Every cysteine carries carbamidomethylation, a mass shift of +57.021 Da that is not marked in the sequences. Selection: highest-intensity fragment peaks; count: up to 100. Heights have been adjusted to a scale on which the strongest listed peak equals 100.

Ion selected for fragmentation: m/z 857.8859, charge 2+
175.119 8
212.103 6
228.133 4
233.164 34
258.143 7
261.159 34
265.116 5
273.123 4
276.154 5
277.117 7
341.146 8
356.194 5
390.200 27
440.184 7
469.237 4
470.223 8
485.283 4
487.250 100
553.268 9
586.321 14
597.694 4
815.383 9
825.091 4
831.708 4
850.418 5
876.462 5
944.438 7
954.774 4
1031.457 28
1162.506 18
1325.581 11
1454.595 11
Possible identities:
1) LFEYMSENDVPNEK (prob. 99%)
Modifications: none
Calculated monoisotopic mass: 1713.7556 Da
Error: +1.0 ppm
Bond coverage: 10 of 13
Order not fixed by the main ion series: L1-F2, N8-D9, E13-K14
Annotated peaks:
- 276.15: y_2
- 487.25: y_4
- 586.32: y_5
- 815.38: y_7
- 944.44: y_8
- 1031.46: y_9
- 1162.51: y_10
- 1454.60: y_12
- 261.16: b_2
- 390.20: b_3
- 553.27: b_4
- 1325.58: b_11
- 258.14: y_2-H2O
- 469.24: y_4-H2O
- 470.22: y_4-NH3
- 233.16: a_2
- 212.10: int. PN
- 277.12: int. FE
- 341.15: int. PNE
- 440.18: int. FEY

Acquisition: In terms of species, the sample is from Nicotiana benthamiana. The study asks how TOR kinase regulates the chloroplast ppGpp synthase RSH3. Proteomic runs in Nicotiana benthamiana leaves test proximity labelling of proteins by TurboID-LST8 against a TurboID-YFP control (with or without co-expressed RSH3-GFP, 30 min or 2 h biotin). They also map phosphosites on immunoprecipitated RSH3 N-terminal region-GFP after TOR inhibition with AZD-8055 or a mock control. Experimental condition: material: leaf. Proteins were digested with trypsin. Mass spectrometer: Q Exactive. Fragmentation method: HCD.